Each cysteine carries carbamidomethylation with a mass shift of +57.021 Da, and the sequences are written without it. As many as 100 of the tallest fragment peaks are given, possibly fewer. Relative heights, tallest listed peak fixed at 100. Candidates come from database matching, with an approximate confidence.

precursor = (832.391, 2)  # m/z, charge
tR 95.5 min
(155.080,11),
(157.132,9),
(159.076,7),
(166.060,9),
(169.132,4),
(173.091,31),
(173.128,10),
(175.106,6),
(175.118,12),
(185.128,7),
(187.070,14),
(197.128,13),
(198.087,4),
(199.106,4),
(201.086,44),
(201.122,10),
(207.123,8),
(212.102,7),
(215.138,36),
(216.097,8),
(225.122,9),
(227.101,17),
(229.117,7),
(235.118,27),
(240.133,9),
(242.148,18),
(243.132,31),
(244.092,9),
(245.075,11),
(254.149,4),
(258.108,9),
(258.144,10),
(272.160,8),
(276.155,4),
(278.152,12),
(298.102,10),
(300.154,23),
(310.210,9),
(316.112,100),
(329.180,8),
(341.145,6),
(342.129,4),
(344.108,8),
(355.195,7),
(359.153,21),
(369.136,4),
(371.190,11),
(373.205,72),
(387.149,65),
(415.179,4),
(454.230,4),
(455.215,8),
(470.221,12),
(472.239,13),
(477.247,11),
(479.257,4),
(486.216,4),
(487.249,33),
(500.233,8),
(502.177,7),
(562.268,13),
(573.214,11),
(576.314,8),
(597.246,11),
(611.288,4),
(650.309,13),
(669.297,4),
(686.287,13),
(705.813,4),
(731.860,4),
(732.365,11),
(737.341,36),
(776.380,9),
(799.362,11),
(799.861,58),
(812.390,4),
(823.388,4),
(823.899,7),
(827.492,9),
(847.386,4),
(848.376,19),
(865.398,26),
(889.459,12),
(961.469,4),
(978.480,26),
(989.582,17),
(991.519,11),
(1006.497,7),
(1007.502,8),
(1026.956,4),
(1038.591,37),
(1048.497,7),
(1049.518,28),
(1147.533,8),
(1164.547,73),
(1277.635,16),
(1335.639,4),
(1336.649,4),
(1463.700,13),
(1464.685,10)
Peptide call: AEDAIDALQSYNPEK (99%)
PTMs: none
Chemical formula: C71H110N18O28
Calculated mass: 1662.7737 Da
Explained intensity: 62%
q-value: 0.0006
Neutral mass: 1662.767 Da
Order taken from the database: A1-E2, E14-K15
Fragment annotation:
316.112 → b3
1164.547 → y10
373.205 → y3
387.149 → b4
201.086 → b2
737.341 → y6
487.249 → y4
173.091 → a2
1049.518 → y9
865.398 → y7
978.480 → y8
300.154 → int. DAI
359.153 → a4
848.376 → y7-NH3
242.148 → int. LQ
227.101 → int. PE
1277.635 → y11
187.070 → int. DA
650.309 → y5
686.287 → b7
1463.700 → y13
472.239 → a5
470.221 → y4-NH3
245.075 → int. ED
371.190 → int. AIDA
597.246 → b6-H2O
298.102 → b3-H2O
201.122 → int. ID-CO
258.144 → y2-H2O
157.132 → int. AI-CO
500.233 → b5
1147.533 → y10-NH3
216.097 → int. QS
329.180 → int. LQS
229.117 → int. ID
355.195 → y3-H2O
185.128 → int. AI
159.076 → int. DA-CO
212.102 → int. NP
341.145 → int. NPE
198.087 → int. QS-H2O
847.386 → y7-H2O
199.106 → int. PE-CO
276.155 → y2
415.179 → int. DAID
823.388 → p-H2O 2+
369.136 → b4-H2O
961.469 → y8-NH3

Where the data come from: Peptides were generated by digestion with trypsin. Instrument: Q Exactive (fragmentation by HCD).